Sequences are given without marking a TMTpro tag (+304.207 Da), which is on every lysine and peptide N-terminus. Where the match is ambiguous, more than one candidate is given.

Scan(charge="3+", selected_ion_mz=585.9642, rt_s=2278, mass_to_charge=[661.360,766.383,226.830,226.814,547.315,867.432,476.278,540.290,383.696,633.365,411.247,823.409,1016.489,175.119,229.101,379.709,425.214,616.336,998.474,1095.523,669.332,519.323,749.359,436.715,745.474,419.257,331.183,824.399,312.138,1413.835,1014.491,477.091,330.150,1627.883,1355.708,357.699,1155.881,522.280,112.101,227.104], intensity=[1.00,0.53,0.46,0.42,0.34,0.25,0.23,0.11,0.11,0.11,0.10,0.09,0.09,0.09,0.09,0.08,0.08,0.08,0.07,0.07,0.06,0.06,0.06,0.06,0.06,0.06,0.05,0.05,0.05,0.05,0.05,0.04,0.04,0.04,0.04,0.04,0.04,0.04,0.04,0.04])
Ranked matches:
1. NGANPMTPEEVHR	firm
Mods: only the fixed ones
Calculated monoisotopic mass: 1754.8695 Da
Precursor error: +0.7 ppm
Matched intensity: 67%
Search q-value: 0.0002
Measured neutral mass: 1754.871 Da
Order taken from the database: V11-H12
Peak annotations:
- b4, 661.360
- y6, 766.383
- b3, 547.315
- y7, 867.432
- b2, 476.278
- y4, 540.290
- y6^2+, 383.696
- a4, 633.365
- y3, 411.247
- y1, 175.119
- int. PM, 229.101
- y7-18^2+, 425.214
- y8, 998.474
- y9, 1095.523
- y5, 669.332
- a3, 519.323
- y6-17, 749.359
- b1, 419.257
- int. PMT-18, 312.138
- int. PMT, 330.150
- y4-18, 522.280
- int. PE, 227.104

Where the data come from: Digestion protease: trypsin. The spectra were recorded on Orbitrap Fusion Lumos.